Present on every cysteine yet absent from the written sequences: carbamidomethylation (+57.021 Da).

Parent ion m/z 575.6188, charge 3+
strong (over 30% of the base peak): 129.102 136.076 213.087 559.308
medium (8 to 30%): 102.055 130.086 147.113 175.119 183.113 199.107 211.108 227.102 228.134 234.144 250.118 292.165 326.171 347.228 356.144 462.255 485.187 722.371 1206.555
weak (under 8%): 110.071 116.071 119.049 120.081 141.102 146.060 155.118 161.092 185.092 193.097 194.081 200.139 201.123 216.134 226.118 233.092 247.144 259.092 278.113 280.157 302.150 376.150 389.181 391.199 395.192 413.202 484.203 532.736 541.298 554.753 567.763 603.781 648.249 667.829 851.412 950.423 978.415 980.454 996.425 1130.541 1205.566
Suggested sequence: LNYKPQ[+0.9840]EEYPDLSK 0.95
PTMs: deamidation on Q6
Precursor error: +2.4 ppm
Share of listed intensity explained: 83%
Bonds covered: 11 of 13
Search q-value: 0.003
From protein: Creatine kinase M-type (Ckm, P07310)
Location: 12-25
Taxon: Mus musculus
Measured neutral mass: 1723.835 Da
Residues whose order the peaks leave open: L1-N2, P5-Q6
Explained peaks:
| m/z | ion |
|---|---|
| 102.055 | imm(E) |
| 129.102 | y1-H2O |
| 130.086 | y1-NH3 |
| 136.076 | imm(Y) |
| 147.113 | y1 |
| 183.113 | internal LS-H2O |
| 185.092 | internal PD-CO |
| 199.107 | internal PQ[+0.9840]-CO |
| 200.139 | a2 |
| 201.123 | internal LS |
| 211.108 | b2-NH3 |
| 213.087 | internal PD |
| 216.134 | y2-H2O |
| 227.102 | internal PQ[+0.9840] |
| 228.134 | b2 |
| 234.144 | y2 |
| 250.118 | internal NY-CO |
| 259.092 | internal Q[+0.9840]E |
| 278.113 | internal NY |
| 280.157 | y5++ |
| 292.165 | internal YK |
| 326.171 | internal PDL |
| 347.228 | y3 |
| 356.144 | internal PQ[+0.9840]E |
| 376.150 | internal YPD |
| 391.199 | b3 |
| 413.202 | internal PDLS |
| 462.255 | y4 |
| 485.187 | internal PQ[+0.9840]EE |
| 541.298 | y5-H2O |
| 559.308 | y5 |
| 603.781 | y10++ |
| 648.249 | internal PQ[+0.9840]EEY |
| 667.829 | y11++ |
| 722.371 | y6 |
| 851.412 | y7 |
| 980.454 | y8 |
| 1206.555 | y10 |

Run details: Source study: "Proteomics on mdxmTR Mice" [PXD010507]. Derived from Mus musculus. Recorded for this sample: strain: mdxmTR; material: skeletal muscle. Proteolysis: trypsin. For these measurements the instrument was Q Exactive.